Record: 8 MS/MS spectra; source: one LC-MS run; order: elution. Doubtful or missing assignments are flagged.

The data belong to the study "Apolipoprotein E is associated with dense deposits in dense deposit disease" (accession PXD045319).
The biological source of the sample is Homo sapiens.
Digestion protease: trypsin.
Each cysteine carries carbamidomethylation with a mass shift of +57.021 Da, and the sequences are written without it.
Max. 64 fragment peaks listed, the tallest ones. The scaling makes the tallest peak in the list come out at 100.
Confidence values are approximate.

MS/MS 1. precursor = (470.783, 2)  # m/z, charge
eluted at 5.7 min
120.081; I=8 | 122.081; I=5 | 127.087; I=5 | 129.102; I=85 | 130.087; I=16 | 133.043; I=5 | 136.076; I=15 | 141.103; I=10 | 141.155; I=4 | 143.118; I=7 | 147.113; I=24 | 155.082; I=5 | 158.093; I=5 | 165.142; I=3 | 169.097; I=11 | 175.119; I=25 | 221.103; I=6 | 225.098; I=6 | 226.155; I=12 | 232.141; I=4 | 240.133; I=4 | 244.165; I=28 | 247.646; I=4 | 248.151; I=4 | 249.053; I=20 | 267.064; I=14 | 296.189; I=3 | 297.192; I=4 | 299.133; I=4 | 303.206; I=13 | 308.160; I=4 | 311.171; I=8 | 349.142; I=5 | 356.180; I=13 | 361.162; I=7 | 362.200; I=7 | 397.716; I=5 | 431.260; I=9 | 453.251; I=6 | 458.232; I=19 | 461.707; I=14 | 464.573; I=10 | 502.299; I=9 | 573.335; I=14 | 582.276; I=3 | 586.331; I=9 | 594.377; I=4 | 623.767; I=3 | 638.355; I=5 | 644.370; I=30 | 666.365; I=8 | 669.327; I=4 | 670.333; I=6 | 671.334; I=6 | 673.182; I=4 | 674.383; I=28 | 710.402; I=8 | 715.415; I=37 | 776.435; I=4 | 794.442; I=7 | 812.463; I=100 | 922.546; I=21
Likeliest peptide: KPAAAAGAK[Formyl]K - 0.90
Peak identities: y1-H2O (129.102) | y1-NH3 (130.087) | y1 (147.113) | b2 (226.155) | int(PAA) (240.133) | b3 (297.192) | y2 (303.206) | b8-NH3²⁺ (311.171) | y4 (431.260) | y5 (502.299) | y6 (573.335) | b8 (638.355) | y7 (644.370) | y8 (715.415) | b9-H2O (776.435) | b9 (794.442) | y9 (812.463)

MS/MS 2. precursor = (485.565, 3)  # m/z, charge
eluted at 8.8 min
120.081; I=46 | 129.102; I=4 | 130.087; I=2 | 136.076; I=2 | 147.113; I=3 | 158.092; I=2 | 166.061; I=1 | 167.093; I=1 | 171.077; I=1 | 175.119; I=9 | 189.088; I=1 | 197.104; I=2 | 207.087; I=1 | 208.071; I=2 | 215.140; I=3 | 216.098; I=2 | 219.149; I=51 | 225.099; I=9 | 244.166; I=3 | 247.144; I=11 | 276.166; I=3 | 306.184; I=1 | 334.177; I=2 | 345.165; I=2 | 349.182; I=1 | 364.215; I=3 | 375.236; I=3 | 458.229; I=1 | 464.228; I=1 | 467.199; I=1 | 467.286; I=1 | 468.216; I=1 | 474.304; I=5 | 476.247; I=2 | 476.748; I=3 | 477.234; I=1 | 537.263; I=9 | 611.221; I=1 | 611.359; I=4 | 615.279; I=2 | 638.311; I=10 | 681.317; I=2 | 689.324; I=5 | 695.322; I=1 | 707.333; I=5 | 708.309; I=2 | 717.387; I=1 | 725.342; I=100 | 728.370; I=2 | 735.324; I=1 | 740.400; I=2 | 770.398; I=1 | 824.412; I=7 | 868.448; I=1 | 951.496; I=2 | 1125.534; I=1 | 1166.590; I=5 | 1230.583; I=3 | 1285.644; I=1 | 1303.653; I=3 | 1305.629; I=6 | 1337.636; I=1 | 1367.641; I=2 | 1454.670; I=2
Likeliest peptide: SHSQM[Oxidation]QEHVSLR - 0.90
Peak identities: y1-NH3 (158.092) | y1 (175.119) | a2 (197.104) | b2-H2O (207.087) | b2 (225.099) | y5²⁺ (306.184) | y3 (375.236) | parent-CH4SO³⁺ (464.228) | y4 (474.304) | y5 (611.359) | y6 (740.400) | y7 (868.448) | y8-CH4SO (951.496) | y9-H2O (1125.534) | y10-CH4SO (1166.590) | y10 (1230.583) | y11-CH4SO (1303.653) | y11 (1367.641) | parent (1454.670)

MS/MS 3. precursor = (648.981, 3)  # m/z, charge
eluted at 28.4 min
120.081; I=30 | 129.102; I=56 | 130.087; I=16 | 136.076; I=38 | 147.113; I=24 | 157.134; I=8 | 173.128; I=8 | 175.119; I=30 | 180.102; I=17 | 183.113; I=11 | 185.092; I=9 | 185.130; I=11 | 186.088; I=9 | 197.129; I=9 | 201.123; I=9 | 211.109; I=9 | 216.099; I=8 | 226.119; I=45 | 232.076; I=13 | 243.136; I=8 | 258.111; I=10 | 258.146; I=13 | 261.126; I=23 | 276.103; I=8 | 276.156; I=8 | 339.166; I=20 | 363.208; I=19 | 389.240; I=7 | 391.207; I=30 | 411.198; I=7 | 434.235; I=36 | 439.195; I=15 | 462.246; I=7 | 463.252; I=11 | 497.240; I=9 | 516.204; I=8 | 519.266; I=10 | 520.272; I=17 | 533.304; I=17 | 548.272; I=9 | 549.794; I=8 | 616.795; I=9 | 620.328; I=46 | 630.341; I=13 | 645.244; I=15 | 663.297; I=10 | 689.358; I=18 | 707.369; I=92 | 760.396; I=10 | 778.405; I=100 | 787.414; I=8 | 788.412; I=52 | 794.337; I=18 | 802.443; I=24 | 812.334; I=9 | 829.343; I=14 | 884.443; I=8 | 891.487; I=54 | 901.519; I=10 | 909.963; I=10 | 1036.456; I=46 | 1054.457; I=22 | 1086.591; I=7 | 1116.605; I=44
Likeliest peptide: ANN[Deamidated]SQEPSPQLASSVASTR - 0.55 or ANNSQ[Deamidated]EPSPQLASSVASTR - 0.30 or AN[Deamidated]NSQEPSPQLASSVASTR - 0.10
Peak identities for the leading candidate: int(LA-CO) (157.134) | y1 (175.119) | int(PS) (185.092) | int(LA) (185.130) | b2 (186.088) | int(SQ) (216.099) | int(PQ) (226.119) | int(QE) (258.111) | y5-H2O²⁺ (258.146) | y4 (434.235) | b5 (516.204) | y5 (533.304) | y11-H2O²⁺ (549.794) | y6 (620.328) | b6 (645.244) | y7-H2O (689.358) | y7 (707.369) | y8-H2O (760.396) | y8 (778.405) | b8 (829.343) | y9 (891.487) | b10 (1054.457) | y11 (1116.605)

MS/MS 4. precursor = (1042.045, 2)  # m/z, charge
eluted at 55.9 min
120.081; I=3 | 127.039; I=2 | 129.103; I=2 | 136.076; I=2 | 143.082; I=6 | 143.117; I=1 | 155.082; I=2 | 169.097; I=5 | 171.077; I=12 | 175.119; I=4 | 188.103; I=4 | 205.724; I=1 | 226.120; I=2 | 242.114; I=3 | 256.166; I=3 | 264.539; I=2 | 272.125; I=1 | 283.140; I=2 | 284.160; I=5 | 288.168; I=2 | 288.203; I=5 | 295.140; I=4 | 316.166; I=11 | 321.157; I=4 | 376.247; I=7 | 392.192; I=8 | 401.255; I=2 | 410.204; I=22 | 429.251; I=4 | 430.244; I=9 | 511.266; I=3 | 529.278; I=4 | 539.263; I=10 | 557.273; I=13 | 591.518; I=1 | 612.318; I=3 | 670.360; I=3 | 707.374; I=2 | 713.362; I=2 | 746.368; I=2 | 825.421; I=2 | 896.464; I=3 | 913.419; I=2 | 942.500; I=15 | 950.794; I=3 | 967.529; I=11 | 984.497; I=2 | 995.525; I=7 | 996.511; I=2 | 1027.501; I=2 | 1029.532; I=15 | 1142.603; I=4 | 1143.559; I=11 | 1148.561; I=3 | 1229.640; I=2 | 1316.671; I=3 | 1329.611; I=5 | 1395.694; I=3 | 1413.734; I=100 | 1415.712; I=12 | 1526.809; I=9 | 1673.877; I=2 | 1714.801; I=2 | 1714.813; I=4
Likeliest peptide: [Delta:H(2)C(2)]-GGTPAFLPSSLSPQSSLPASR - 0.85
Peak identities: imm(F) (120.081) | int(PA) (169.097) | y1 (175.119) | int(PQ) (226.120) | b3 (242.114) | int(PSS) (272.125) | y3-NH3 (316.166) | b4-H2O (321.157) | b5-H2O (392.192) | b5 (410.204) | int(PAFL) (429.251) | y4 (430.244) | a6 (529.278) | b6-H2O (539.263) | b6 (557.273) | b7 (670.360) | y14²⁺ (707.374) | y9 (942.500) | y10 (1029.532) | y11 (1142.603) | y12 (1229.640) | y13 (1316.671) | y14 (1413.734) | y15 (1526.809) | y16 (1673.877)

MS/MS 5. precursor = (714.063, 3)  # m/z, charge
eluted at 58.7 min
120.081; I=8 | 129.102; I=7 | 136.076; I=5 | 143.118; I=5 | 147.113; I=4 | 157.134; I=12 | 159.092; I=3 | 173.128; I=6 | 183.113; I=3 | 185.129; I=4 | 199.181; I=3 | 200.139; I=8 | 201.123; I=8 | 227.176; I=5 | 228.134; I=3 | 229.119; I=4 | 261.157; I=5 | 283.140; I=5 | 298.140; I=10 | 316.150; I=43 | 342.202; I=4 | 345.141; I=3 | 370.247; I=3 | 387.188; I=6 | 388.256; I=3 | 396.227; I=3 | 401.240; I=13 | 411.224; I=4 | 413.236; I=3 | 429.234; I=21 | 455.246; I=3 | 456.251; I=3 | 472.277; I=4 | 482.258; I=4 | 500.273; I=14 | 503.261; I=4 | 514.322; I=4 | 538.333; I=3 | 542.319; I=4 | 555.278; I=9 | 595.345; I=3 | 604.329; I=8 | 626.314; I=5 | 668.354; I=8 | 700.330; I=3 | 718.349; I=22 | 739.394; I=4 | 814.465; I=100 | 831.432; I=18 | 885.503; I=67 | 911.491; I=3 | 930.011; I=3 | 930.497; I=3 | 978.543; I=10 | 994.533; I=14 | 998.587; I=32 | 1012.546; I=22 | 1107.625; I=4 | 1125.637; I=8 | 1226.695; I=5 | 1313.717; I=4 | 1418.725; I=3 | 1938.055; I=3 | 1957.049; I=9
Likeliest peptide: ALPGQLK[Methyl]PFETLLSQNQGGK - 0.35
Peak identities: imm(F) (120.081) | y1-H2O (129.102) | y1 (147.113) | a2 (157.134) | b2 (185.129) | y3 (261.157) | y5 (503.261) | y7-H2O (700.330) | y7 (718.349) | y8 (831.432) | y17²⁺ (930.011) | y18²⁺ (978.543) | y13 (1418.725) | y18-H2O (1938.055)

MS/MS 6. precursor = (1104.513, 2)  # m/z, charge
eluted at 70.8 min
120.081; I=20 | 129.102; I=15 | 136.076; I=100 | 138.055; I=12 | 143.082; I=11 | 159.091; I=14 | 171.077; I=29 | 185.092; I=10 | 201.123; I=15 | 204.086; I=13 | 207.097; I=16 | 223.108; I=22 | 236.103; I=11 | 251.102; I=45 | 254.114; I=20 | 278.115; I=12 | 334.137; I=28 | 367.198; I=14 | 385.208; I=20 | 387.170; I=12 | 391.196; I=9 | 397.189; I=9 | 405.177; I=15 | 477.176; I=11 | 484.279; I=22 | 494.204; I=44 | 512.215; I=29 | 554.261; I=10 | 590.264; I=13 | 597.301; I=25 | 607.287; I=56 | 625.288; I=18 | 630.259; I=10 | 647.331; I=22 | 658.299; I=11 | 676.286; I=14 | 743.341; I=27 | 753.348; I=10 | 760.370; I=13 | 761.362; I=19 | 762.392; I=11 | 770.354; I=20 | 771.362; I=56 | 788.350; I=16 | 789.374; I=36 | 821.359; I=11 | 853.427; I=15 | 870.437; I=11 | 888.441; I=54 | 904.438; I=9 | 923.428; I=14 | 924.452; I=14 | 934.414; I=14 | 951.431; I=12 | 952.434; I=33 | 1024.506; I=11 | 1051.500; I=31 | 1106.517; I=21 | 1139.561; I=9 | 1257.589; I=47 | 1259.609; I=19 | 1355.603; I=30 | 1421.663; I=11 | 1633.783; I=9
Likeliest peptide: SFGGYLYYPGSYPSSLVYST - 0.80
Peak identities: imm(F) (120.081) | imm(Y) (136.076) | y2 (207.097) | int(GGY) (278.115) | int(PSSL) (385.208) | int(GGYL) (391.196) | int(YPGS) (405.177) | int(PSSLV) (484.279) | b5-H2O (494.204) | b5 (512.215) | a6 (597.301) | b6-H2O (607.287) | b6 (625.288) | b7-H2O (770.354) | b7 (788.350) | y8 (853.427) | a8 (923.428) | b8 (951.431) | y12 (1257.589) | b12 (1355.603)

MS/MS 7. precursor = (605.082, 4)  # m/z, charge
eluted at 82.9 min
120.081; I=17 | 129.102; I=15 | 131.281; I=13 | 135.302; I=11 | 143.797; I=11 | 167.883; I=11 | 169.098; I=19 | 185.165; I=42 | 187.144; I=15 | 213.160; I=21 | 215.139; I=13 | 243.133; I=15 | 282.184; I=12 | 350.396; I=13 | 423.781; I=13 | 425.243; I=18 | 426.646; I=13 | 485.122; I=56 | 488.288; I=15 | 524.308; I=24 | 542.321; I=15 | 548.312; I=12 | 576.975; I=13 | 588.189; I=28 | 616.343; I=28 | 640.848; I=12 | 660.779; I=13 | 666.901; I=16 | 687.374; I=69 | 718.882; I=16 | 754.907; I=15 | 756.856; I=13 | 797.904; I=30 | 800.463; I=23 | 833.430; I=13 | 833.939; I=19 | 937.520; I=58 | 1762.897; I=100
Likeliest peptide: VLELSIPASAEQ[Deamidated]IQHLAGAIAER - 0.60 or VLELSIPASAEQIQ[Deamidated]HLAGAIAER - 0.35
Peak identities for the leading candidate: int(PA) (169.098) | a2 (185.165) | b2 (213.160) | int(LE-CO) (215.139) | int(LE) (243.133) | int(IPA) (282.184) | y4 (488.288) | b5-H2O (524.308) | b5 (542.321) | y6 (616.343) | y7 (687.374) | y13²⁺ (718.882) | y15²⁺ (797.904) | y8 (800.463) | y16²⁺ (833.430) | y9 (937.520) | y17 (1762.897)

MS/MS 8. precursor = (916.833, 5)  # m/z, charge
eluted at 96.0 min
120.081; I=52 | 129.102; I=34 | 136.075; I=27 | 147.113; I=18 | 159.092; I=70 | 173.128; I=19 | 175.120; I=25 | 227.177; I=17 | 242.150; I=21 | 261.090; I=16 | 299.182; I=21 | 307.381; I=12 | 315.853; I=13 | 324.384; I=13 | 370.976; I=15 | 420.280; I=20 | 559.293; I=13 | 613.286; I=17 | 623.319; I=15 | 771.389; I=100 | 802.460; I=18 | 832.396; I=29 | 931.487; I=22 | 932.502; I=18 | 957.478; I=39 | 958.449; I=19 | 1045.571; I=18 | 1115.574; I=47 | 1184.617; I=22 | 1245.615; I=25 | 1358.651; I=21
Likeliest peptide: RAAPFNNWMESAM[Oxidation]EDLQDMFIVHTIEEIEGLISAHDQFK isolated at M+1 - 0.25 or RAAPFNNWMESAMEDLQDM[Oxidation]FIVHTIEEIEGLISAHDQFK isolated at M+1 - 0.25 or RAAPFNNWM[Oxidation]ESAMEDLQDMFIVHTIEEIEGLISAHDQFK isolated at M+1 - 0.10
Peak identities for the leading candidate: imm(F) (120.081) | y1-H2O (129.102) | y1 (147.113) | imm(W) (159.092) | int(LI) (227.177) | int(LQ) (242.150) | int(ME) (261.090) | b3 (299.182) | b7 (771.389) | y7 (832.396) | b8 (957.478) | y10 (1115.574)